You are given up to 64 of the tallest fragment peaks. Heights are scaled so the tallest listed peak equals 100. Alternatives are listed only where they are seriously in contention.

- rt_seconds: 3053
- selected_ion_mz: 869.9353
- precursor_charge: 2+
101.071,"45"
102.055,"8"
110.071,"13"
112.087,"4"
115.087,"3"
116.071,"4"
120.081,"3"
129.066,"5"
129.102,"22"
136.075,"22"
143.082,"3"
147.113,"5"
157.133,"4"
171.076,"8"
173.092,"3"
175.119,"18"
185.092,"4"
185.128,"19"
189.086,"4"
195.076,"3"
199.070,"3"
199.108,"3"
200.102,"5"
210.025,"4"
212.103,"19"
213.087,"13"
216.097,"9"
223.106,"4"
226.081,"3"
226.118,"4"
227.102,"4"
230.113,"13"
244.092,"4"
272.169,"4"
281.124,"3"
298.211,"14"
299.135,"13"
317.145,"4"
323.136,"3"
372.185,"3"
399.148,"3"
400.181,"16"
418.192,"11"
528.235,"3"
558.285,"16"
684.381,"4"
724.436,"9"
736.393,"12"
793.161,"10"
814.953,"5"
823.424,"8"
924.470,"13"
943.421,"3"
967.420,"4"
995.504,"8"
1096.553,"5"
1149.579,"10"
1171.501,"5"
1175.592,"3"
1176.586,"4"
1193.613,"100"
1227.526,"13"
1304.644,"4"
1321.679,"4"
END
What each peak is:
  101.071 Q immonium
  112.087 R-17 immonium
  136.075 Y immonium
  171.076 b2-18
  173.092 internal TA
  175.119 y1
  185.092 internal SP
  189.086 b2
  199.108 internal PT
  212.103 internal QT-18
  216.097 internal SQ
  226.118 internal QP
  230.113 internal QT
  299.135 b3-18
  317.145 b3
  400.181 b4-18
  418.192 b4
  528.235 b5-18
  736.393 y6
  823.424 y7
  924.470 y8
  995.504 y9
  1096.553 y10
  1175.592 y11-18
  1176.586 y11-17
  1193.613 y11
  1304.644 y12-17
  1321.679 y12
Sequence: TSQTQPTATSPLTSYR
Probability correct: 0.99
Runners-up: none found
Molecular formula: C73H119N21O28 | Calculated monoisotopic mass: 1737.8533 Da | Observed mass: 1737.856 Da

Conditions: Organism: Homo sapiens. Recorded for this sample: material: peripheral blood mononuclear cells; treatment: inflammatory stimulation plus dexamethasone; extract: cytoplasmic proteins. The proteins were cleaved with trypsin. Precursors were fragmented using HCD.